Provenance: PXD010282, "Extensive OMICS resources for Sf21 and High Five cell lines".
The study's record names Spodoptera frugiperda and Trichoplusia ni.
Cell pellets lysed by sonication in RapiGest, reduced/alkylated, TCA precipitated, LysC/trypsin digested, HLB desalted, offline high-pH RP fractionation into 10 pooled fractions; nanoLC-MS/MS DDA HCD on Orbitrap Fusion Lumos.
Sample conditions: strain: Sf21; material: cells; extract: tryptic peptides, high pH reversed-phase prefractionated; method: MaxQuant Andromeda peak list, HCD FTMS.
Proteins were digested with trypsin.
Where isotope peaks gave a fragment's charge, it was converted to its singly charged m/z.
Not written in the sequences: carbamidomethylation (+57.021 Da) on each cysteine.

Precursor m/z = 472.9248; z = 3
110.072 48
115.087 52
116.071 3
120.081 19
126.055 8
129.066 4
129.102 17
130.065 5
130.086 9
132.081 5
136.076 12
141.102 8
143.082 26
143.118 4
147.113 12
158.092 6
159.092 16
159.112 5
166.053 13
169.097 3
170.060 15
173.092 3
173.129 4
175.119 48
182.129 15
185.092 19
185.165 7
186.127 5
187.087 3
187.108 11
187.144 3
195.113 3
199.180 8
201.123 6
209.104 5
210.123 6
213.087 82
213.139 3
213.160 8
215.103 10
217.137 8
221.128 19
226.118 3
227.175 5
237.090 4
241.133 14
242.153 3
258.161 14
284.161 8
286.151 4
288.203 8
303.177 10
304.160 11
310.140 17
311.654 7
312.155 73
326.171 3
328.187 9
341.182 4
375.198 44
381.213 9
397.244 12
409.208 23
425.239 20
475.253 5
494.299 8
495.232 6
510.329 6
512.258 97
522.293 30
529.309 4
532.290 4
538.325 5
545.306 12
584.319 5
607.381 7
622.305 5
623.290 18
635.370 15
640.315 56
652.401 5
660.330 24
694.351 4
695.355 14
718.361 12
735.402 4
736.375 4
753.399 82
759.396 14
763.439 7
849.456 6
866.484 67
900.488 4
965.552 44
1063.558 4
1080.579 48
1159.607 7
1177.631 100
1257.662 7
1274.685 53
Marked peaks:
175.119,y1
304.160,y2
375.198,y3
512.258,y4
640.315,y5
753.399,y6
866.484,y7
965.552,y8
1080.579,y9
1177.631,y10
1274.685,y11
143.082,b2
158.092,y1-NH3
286.151,y2-H2O
495.232,y4-NH3
622.305,y5-H2O
623.290,y5-NH3
311.654,y5-H2O²⁺
736.375,y6-NH3
849.456,y7-NH3
1063.558,y9-NH3
1257.662,y11-NH3
115.087,a2
141.102,int AP-CO
169.097,int AP
185.092,int PD-CO
185.165,int VL-CO
187.108,int DV-CO
195.113,int PP
199.180,int LL-CO
209.104,int HA
213.087,int PD
213.160,int VL
215.103,int DV
227.175,int LL
310.140,int PPD
312.155,int PDV
328.187,int DVL
409.208,int PPDV
425.239,int PDVL
522.293,int PPDVL
538.325,int PDVLL
110.072,H immonium
Sequence: AAPPDVLLQHAER
Confidence: 99%
Modifications: none | Precursor mass error: +0.3 ppm | Neutral mass: 1415.753 Da | Order not shown by the fragments: none